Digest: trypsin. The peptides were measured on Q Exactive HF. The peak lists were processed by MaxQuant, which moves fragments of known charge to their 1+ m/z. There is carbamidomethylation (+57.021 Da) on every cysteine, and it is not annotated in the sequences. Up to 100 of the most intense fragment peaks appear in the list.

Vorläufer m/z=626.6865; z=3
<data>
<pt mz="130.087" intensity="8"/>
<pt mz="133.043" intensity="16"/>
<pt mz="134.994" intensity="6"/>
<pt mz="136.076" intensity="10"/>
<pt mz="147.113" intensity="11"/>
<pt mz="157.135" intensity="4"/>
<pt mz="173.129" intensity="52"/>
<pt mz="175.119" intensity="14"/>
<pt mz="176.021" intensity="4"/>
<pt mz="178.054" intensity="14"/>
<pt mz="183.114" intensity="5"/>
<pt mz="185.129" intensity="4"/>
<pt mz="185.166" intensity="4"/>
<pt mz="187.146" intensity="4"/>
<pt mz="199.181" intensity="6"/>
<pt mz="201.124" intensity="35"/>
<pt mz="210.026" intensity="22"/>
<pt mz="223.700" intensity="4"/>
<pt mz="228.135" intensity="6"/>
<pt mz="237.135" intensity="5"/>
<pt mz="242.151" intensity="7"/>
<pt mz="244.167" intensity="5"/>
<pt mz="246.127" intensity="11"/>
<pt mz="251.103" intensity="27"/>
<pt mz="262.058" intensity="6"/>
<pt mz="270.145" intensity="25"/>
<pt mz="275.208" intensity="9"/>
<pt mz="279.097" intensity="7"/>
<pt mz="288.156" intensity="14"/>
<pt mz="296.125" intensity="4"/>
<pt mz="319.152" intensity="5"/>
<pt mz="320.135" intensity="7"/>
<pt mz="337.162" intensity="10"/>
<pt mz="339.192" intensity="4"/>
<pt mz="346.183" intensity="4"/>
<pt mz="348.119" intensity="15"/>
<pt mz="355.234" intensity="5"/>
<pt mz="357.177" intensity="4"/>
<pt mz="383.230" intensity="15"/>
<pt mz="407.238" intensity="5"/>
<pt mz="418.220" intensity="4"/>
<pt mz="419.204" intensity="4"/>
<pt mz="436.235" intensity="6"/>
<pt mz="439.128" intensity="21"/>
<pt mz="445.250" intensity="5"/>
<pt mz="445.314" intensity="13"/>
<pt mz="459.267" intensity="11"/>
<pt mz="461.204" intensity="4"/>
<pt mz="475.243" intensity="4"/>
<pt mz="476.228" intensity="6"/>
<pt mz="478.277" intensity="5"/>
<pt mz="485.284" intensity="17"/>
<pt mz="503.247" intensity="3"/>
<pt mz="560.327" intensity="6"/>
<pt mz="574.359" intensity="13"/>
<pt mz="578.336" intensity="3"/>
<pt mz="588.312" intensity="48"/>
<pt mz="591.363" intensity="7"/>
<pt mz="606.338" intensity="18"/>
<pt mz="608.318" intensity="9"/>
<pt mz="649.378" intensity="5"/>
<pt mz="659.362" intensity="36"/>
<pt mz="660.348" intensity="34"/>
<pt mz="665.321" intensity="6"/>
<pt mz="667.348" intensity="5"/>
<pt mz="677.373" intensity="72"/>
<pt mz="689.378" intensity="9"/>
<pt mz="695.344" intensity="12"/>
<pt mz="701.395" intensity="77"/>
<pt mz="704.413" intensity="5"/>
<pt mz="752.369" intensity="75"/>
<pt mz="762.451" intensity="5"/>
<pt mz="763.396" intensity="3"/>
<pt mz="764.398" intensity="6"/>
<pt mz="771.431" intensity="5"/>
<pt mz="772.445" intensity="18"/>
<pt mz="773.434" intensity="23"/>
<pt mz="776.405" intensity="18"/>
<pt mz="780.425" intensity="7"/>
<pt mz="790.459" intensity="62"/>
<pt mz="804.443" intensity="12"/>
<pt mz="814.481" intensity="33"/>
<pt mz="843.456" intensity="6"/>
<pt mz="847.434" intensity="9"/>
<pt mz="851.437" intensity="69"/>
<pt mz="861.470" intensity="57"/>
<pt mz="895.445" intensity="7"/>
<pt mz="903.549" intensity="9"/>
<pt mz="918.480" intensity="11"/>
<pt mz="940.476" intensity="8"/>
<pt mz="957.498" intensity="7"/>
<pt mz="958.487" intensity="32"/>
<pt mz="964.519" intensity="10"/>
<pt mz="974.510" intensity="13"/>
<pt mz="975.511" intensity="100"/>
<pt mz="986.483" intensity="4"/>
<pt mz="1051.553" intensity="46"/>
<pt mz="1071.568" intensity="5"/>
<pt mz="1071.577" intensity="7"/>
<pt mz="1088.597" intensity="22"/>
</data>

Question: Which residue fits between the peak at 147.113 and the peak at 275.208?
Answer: The gap is 128.095, which matches lysine (K), residue mass 128.095.

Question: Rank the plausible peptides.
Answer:
1) QAHVGIALLNGTEEGLKK | high, 99%

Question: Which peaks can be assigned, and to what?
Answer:
147.113: y1
275.208: y2
445.314: y4
574.359: y5
804.443: y7
861.470: y8
975.511: y9
1088.597: y10
560.327: y16^3
337.162: b3
436.235: b4
606.338: b6
677.373: b7
339.192: b7^2
790.459: b8
903.549: b9
130.087: y1-NH3
843.456: y8-H2O
957.498: y9-H2O
958.487: y9-NH3
1071.568: y10-NH3
762.451: y15-H2O^2
319.152: b3-H2O
320.135: b3-NH3
418.220: b4-H2O
419.204: b4-NH3
475.243: b5-H2O
476.228: b5-NH3
659.362: b7-H2O
660.348: b7-NH3
772.445: b8-H2O
773.434: b8-NH3
649.378: a7
242.151: int(GIA)
355.234: int(GIAL)
407.238: int(HVGI)